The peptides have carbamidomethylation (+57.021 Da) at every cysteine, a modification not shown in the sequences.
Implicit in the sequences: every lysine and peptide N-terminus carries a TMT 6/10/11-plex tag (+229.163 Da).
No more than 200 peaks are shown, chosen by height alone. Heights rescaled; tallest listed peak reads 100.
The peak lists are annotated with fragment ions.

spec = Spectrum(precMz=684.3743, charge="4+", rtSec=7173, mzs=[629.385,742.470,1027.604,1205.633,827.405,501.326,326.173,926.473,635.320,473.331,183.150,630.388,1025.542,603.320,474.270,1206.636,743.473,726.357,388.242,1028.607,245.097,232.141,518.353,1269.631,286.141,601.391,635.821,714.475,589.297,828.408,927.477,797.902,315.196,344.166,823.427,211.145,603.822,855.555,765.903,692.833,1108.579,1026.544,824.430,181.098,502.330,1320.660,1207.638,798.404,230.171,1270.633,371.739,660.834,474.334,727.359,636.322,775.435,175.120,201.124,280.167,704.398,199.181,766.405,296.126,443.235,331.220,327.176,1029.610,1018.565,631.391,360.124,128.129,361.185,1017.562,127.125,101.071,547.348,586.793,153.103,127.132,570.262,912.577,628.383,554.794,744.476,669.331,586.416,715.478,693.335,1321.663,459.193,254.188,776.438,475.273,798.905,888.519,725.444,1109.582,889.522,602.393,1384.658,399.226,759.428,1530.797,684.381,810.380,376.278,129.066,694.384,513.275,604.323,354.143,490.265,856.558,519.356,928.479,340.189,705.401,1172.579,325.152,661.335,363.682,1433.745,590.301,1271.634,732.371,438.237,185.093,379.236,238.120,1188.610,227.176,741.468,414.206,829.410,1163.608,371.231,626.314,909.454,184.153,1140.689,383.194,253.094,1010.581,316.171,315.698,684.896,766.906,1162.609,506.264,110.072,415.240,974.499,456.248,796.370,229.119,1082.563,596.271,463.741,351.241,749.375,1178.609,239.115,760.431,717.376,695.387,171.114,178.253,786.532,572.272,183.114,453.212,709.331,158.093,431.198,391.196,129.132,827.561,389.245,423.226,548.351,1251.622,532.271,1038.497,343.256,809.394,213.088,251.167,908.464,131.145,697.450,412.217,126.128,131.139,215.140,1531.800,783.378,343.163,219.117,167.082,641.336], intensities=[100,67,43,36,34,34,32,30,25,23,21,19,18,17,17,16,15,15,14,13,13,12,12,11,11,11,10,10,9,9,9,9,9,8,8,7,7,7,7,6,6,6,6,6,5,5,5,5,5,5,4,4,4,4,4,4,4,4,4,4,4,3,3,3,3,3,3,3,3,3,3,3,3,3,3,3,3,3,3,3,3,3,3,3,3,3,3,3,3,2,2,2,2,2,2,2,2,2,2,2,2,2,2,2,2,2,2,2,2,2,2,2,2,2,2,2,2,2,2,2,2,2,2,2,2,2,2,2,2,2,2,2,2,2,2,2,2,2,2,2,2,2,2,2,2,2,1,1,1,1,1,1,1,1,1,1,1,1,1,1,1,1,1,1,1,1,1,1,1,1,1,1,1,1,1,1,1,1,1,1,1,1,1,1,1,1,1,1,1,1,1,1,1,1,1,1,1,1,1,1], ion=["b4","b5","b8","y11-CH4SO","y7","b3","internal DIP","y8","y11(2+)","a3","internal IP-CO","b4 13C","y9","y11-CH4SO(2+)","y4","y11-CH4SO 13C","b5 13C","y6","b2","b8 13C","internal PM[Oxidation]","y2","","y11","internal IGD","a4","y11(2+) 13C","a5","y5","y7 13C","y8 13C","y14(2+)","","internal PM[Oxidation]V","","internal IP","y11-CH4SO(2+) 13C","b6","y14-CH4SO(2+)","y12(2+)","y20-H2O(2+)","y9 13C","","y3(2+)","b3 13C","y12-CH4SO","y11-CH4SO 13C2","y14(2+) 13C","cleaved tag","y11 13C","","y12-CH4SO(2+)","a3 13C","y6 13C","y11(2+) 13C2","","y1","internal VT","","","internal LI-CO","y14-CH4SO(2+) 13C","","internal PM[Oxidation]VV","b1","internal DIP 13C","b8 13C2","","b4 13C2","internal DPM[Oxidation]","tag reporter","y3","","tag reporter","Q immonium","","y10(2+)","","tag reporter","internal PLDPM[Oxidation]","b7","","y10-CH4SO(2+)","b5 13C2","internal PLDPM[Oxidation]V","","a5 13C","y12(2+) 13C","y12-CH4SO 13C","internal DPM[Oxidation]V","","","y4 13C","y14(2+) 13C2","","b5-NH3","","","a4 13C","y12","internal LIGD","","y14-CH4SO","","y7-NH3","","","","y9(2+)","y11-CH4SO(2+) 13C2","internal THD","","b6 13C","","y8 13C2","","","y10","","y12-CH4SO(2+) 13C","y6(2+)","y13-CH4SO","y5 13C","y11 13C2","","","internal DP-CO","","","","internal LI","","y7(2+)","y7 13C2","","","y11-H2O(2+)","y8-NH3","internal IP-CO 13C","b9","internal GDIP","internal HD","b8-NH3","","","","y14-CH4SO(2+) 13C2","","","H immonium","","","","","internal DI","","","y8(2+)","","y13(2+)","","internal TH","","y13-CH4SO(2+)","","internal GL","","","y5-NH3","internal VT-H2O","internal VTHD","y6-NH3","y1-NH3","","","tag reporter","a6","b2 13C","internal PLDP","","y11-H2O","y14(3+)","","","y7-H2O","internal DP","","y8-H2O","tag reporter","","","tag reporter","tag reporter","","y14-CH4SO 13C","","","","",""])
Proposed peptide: TGLQLIGDIPLDPM[Oxidation]VVTHDLEGR [0.99]
PTMs: oxidation on M14
Calculated monoisotopic mass: 2733.4574 Da
Matched intensity: 86%
Bonds covered: 22 of 22
Species: Desulfitobacterium hafniense
Neutral mass: 2733.468 Da
Order taken from the database: none

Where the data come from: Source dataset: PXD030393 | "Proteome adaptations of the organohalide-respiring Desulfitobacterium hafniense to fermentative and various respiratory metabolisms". Taxon: Desulfitobacterium hafniense DCB-2. Sample details: strain: DCB-2; material: cells; extract: OFF-Gel peptide fraction; fraction: 01. Protease used: trypsin. Instrument: Orbitrap Fusion Lumos, HCD.